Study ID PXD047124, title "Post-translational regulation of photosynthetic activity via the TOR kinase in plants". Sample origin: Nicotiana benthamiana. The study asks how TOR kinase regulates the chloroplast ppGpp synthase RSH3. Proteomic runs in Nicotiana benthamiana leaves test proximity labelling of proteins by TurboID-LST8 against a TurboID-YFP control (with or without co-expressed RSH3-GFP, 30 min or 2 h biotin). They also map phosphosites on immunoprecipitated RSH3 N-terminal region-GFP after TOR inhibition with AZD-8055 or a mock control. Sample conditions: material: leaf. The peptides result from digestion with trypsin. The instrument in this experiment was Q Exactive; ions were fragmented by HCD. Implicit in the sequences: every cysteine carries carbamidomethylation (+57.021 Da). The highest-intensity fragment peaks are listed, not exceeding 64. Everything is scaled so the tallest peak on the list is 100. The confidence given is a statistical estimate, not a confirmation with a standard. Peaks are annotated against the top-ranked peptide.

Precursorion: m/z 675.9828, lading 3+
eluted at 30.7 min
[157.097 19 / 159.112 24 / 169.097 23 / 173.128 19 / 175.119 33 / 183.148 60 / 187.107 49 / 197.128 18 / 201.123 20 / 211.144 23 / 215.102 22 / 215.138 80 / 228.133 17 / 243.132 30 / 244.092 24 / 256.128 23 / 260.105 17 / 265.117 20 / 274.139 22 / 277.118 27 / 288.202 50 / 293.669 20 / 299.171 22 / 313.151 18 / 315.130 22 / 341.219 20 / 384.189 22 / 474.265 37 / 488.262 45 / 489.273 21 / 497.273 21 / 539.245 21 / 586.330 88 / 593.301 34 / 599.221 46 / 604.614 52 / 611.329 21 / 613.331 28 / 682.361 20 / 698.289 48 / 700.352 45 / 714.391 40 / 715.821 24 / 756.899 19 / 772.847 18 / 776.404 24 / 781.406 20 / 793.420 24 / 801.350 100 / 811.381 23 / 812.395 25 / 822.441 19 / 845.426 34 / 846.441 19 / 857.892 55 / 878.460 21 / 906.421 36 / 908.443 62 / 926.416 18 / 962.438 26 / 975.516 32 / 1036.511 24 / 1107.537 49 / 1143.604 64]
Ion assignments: [(801.350, "y14^2"), (857.892, "y15^2"), (604.614, "y16^3"), (187.107, "a2"), (906.421, "y16^2"), (593.301, "y5"), (715.821, "y12^2"), (215.102, "b2"), (201.123, "y2-17"), (822.441, "y7"), (772.847, "y13^2")]
What it could be:
1) VDPLGNFCDDATKFNNAK, probability 90%
PTMs: only the fixed ones | Chemical formula: C87H132N24O30S | Precursor mass error: +0.2 ppm | Intensity explained: 21% | Bond coverage: 7 of 17 | Measured neutral mass: 2024.927 Da | Peptide ends: one end was not made by the enzyme | Residues the ladder does not order: V1-D2, F7-A11, T12-K13, F14-K18